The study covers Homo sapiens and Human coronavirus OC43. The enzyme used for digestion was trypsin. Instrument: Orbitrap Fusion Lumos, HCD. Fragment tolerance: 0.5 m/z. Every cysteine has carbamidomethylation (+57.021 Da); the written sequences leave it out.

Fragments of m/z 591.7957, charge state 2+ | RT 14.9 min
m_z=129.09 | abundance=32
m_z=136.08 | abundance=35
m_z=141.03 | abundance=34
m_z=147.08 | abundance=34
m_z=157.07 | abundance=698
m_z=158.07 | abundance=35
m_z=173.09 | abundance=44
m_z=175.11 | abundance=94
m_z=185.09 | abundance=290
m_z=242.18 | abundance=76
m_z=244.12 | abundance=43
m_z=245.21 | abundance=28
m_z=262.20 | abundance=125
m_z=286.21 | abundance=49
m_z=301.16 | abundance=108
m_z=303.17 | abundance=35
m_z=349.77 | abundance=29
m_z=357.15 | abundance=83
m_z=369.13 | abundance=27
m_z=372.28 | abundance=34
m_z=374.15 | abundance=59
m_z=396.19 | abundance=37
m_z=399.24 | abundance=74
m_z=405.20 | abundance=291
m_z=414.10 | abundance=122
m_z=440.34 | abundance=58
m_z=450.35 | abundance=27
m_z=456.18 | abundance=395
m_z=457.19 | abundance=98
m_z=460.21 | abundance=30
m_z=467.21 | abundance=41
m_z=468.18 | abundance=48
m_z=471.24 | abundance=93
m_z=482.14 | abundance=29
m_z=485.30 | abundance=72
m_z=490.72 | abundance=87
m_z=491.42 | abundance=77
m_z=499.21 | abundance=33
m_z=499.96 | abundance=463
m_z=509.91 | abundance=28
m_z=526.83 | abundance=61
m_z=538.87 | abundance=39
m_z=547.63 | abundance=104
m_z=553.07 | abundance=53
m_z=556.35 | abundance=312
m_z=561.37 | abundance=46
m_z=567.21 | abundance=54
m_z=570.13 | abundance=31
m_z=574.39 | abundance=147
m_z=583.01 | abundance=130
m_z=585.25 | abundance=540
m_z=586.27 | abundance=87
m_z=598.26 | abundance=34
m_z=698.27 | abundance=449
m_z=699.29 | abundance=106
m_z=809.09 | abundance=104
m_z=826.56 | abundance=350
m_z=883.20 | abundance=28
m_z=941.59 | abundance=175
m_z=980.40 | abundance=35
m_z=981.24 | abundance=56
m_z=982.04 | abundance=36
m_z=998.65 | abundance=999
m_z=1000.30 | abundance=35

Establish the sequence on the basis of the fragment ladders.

Charge 2+ and m/z 591.7957 put the neutral mass of the precursor at 1181.577 Da.

y ladder (C-terminus first), start = water + proton (19.018):
y1 175.11: +156.09 = R
y2 262.20: +87.09 = S
y3 399.24: +137.04 = H
y4 456.18: +56.94 = G
y5 585.25: +129.07 = E
y6 698.27: +113.02 = L/I
y7 826.56: +128.29 = K/Q
y8 941.59: +115.03 = D
y9 998.65: +57.06 = G
Beyond the last y ion, up to the whole peptide (MH+): 183.93 = possibly A + L/I, or P + S

b series, read from the N-terminus, beginning at a proton (1.007):
b2 185.09: +184.08 = possibly A + L/I, or P + S
b3 242.18: +57.09 = G
b4 357.15: +114.97 = D
b5 485.30: +128.15 = K/Q
b6 598.26: +112.96 = L/I

Together the steps give [gap 184.08]GD(K/Q)LEGHSR, with each open stretch written as its mass. Mass does not tell L from I, so L stands for either.

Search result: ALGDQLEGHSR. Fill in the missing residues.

Gap 184.08 -> AL (184.121)
Calculated mass 1181.579 Da; observed 1181.577 Da.

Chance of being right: 0.99
Marked peaks: {"y9": 998.65, "a2": 157.07, "y5": 585.25, "y9 2+": 499.96, "y6": 698.27, "y4": 456.18, "y7": 826.56, "y10 2+": 556.35, "b2": 185.09, "y8": 941.59, "p-H2O 2+": 583.01, "y2": 262.20, "y7 2+": 414.10, "y6 isotope": 699.29, "y4 isotope": 457.19, "y1": 175.11, "y8 2+": 471.24, "y5 isotope": 586.27, "y9-H2O 2+": 490.72, "b4": 357.15, "b3": 242.18, "y3": 399.24, "b5": 485.30, "y5-H2O": 567.21, "b5-NH3": 468.18, "y2-H2O": 244.12, "b5-H2O": 467.21, "b6": 598.26, "y6 2+": 349.77}